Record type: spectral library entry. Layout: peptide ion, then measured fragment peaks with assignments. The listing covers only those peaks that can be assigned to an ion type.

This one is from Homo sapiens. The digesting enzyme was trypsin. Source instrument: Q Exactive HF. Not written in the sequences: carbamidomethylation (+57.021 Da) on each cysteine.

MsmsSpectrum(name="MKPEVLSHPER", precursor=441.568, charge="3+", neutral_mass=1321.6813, masses=[102.056, 104.053, 110.072, 175.119, 199.107, 227.103, 260.139, 313.154, 326.169, 355.189, 401.214, 419.231, 474.748, 483.755, 532.281, 538.269, 607.288, 625.304, 663.341, 681.362, 738.389, 837.458, 966.492], heights=[5, 16, 19, 38, 52, 100, 6, 5, 52, 8, 59, 14, 8, 8, 52, 22, 4, 62, 5, 5, 62, 59, 27], assignment=["E immonium", "M immonium", "H immonium", "y1", "internal PE-CO", "internal PE", "b2", "y5++", "internal PEV", "y9+++", "y3", "y7++", "y8-H2O++", "y8++", "y9++", "y4", "y5-H2O", "y5", "internal PEVLSH", "b6-NH3", "y6", "y7", "y8"])
Match probability: 0.99

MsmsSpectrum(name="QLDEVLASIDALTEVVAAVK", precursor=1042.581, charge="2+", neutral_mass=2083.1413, masses=[101.072, 214.155, 224.139, 225.123, 229.118, 242.150, 245.076, 246.180, 317.216, 330.162, 339.166, 340.151, 344.143, 357.175, 358.159, 388.254, 457.230, 458.225, 468.206, 469.191, 486.218, 487.320, 557.292, 567.274, 568.263, 585.286, 586.391, 680.365, 681.350, 698.368, 715.435, 751.386, 816.475, 1000.585, 1115.623, 1228.722, 1315.753, 1386.780], heights=[10, 51, 14, 13, 20, 56, 100, 10, 14, 11, 33, 53, 40, 44, 20, 45, 42, 11, 52, 79, 52, 33, 16, 38, 51, 37, 14, 10, 10, 12, 11, 10, 17, 38, 60, 11, 74, 65], assignment=["a1", "a2", "b2-H2O", "b2-NH3", "internal LD", "b2", "internal DE", "y2", "y3", "internal TEV", "b3-H2O", "b3-NH3", "internal DEV", "b3", "internal LDE", "y4", "internal LDEV", "a4", "b4-H2O", "b4-NH3", "b4", "y5", "a5", "b5-H2O", "b5-NH3", "b5", "y6", "b6-H2O", "b6-NH3", "b6", "y7", "b7-H2O", "y8", "y10", "y11", "y12", "y13", "y14"])
Match probability: 0.99

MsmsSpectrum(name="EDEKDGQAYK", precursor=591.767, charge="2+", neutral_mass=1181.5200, masses=[101.071, 102.055, 129.102, 130.086, 136.076, 147.113, 200.103, 217.083, 227.066, 240.134, 245.076, 258.143, 310.176, 356.108, 363.200, 372.152, 381.214, 405.213, 460.727, 509.281, 527.245, 566.294, 582.758, 599.237, 681.320, 809.410], heights=[4, 13, 100, 32, 41, 40, 3, 5, 5, 14, 5, 3, 22, 3, 32, 5, 5, 4, 13, 4, 5, 14, 19, 3, 27, 5], assignment=["Q immonium", "a1", "y1-H2O", "y1-NH3", "Y immonium", "y1", "internal QA", "a2", "b2-H2O", "internal EK-H2O", "b2", "internal EK", "y2", "b3-H2O", "y3-H2O", "internal DGQA", "y3", "y7++", "y8-H2O++", "y4", "y9++", "y5", "parent-H2O++", "b5-H2O", "y6", "y7"])
Match probability: 0.99

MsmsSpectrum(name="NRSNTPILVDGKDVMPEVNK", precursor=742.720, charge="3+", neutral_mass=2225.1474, masses=[129.102, 130.086, 147.113, 244.130, 261.155, 326.170, 360.226, 440.214, 573.276, 586.323, 705.869, 717.360, 755.412, 783.412, 816.422, 869.439, 896.494, 931.451, 933.968, 967.564, 995.569, 1110.585, 1116.566, 1231.584, 1330.647], heights=[100, 9, 27, 12, 36, 8, 23, 8, 50, 64, 30, 22, 31, 74, 10, 9, 56, 28, 10, 8, 39, 49, 9, 9, 9], assignment=["y1-H2O", "y1-NH3", "y1", "y2-NH3", "y2", "internal PEV", "y3", "internal PEVN", "b5", "y5", "b13++", "y6", "b14++", "b7", "y7", "b16++", "b8", "y8", "b17++", "a9", "b9", "b10", "y10", "y11", "y12"])
Match probability: 0.99